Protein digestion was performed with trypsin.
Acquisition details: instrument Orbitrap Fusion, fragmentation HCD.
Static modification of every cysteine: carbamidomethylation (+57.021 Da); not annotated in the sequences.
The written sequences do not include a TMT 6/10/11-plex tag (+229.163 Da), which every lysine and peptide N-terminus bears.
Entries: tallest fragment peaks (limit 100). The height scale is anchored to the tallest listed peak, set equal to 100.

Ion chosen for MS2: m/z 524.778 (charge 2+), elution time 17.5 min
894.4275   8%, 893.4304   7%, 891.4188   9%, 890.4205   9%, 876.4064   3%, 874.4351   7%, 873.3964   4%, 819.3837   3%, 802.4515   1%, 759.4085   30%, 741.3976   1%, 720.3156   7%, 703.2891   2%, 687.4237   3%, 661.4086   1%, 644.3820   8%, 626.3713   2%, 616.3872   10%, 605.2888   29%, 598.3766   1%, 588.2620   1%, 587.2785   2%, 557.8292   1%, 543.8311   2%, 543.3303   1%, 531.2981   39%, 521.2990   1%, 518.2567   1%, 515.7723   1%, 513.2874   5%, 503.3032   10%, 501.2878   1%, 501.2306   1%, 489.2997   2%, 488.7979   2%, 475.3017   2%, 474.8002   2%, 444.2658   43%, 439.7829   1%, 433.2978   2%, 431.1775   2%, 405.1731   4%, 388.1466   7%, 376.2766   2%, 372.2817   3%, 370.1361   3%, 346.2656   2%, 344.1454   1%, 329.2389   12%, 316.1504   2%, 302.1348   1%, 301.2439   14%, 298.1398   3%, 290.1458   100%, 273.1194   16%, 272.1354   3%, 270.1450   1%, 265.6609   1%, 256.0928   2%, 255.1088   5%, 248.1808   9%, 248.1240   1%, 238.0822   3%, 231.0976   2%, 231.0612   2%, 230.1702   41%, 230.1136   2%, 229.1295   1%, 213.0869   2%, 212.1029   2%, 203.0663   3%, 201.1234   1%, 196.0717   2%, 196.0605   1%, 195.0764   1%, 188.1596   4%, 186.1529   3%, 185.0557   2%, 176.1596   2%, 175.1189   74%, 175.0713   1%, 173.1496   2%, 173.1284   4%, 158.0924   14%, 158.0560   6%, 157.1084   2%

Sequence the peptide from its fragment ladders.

At charge 2+, a precursor m/z of 524.778 gives a neutral mass of 1047.541 Da.

y ions read from the C-terminal end; the starting point is water plus a proton (19.018):
y1 175.1189: +156.1011 = R
y2 290.1458: +115.0269 = D
y3 405.1731: +115.0273 = D
y4 518.2567: +113.0836 = L/I
y5 605.2888: +87.0321 = S
y6 720.3156: +115.0268 = D
Last y -> MH+ (whole peptide): 328.23 = V with the terminal +229.16

b series, N-terminal end first, starting from the mass of a proton (1.007):
b1 329.2389: +328.2316 = V with the terminal +229.16
b2 444.2658: +115.0269 = D
b3 531.2981: +87.0323 = S
b4 644.3820: +113.0839 = L/I
b5 759.4085: +115.0265 = D
b6 874.4351: +115.0266 = D
Spacing between the final b ion and MH+ minus water: 156.10 = R

So the match is VDSIDDR, and its mass works out to 1047.540 Da. The steps do not tell L from I, so the letters chosen there are not shown by the ladders.

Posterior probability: 0.99
Fragment ions: 290.1458 -> y2 | 175.1189 -> y1 | 444.2658 -> b2 | 230.1702 -> cleaved tag | 531.2981 -> b3 | 759.4085 -> b5 | 605.2888 -> y5 | 273.1194 -> y2-NH3 | 301.2439 -> a1 | 158.0924 -> y1-NH3 | 329.2389 -> b1 | 503.3032 -> a3 | 616.3872 -> a4 | 644.3820 -> b4 | 720.3156 -> y6 | 388.1466 -> y3-NH3 | 874.4351 -> b6 | 513.2874 -> b3-H2O | 173.1284 -> int(SI-CO) | 405.1731 -> y3 | 298.1398 -> int(DSI-H2O) | 203.0663 -> int(DS) | 272.1354 -> y2-H2O | 587.2785 -> y5-H2O | 185.0557 -> int(DS-H2O) | 231.0612 -> int(DD) | 626.3713 -> b4-H2O | 316.1504 -> int(DSI) | 157.1084 -> y1-H2O | 703.2891 -> y6-NH3 | 431.1775 -> int(DSID) | 518.2567 -> y4 | 201.1234 -> int(SI) | 501.2306 -> y4-NH3 | 588.2620 -> y5-NH3 | 741.3976 -> b5-H2O | 344.1454 -> int(IDD) | 175.0713 -> int(DS-CO) | 515.7723 -> precursor-H2O 2+